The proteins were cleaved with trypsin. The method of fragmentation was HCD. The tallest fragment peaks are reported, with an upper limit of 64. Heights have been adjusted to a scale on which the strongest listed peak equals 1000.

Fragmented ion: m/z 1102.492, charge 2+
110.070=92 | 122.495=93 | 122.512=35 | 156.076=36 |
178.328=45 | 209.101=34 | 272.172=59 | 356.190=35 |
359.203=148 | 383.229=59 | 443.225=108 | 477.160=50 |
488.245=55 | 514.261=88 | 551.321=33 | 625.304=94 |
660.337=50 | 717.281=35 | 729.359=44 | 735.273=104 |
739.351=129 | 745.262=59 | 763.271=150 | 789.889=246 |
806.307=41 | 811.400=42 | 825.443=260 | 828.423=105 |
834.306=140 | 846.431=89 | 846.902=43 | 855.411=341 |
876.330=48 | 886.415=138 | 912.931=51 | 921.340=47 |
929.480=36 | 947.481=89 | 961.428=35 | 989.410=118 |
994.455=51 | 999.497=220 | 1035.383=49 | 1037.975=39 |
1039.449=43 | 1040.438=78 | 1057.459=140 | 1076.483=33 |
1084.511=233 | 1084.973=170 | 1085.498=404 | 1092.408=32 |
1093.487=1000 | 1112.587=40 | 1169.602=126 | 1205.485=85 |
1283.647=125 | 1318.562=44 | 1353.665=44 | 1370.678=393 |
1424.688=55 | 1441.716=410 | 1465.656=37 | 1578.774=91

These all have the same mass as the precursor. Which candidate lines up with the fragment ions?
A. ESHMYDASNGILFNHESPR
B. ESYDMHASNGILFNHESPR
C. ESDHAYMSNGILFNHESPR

B, which is ESYDMHASNGILFNHESPR.

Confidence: high, 99%
Peak labels:
Imm-H 110.070
int(HA) 209.101
y2 272.172
y3 359.203
b4-H2O 477.160
y4 488.245
y5 625.304
a6 735.273
y6 739.351
b6-H2O 745.262
b6 763.271
y14²⁺ 789.889
a7 806.307
b7 834.306
y15-NH3²⁺ 846.902
y15²⁺ 855.411
y7 886.415
y16²⁺ 912.931
b8 921.340
y17²⁺ 994.455
y8 999.497
b9 1035.383
y18²⁺ 1037.975
b10 1092.408
p-H2O²⁺ 1093.487
y9 1112.587
y10 1169.602
b11 1205.485
y11 1283.647
b12 1318.562
y12 1370.678
y13-NH3 1424.688
y13 1441.716
y14 1578.774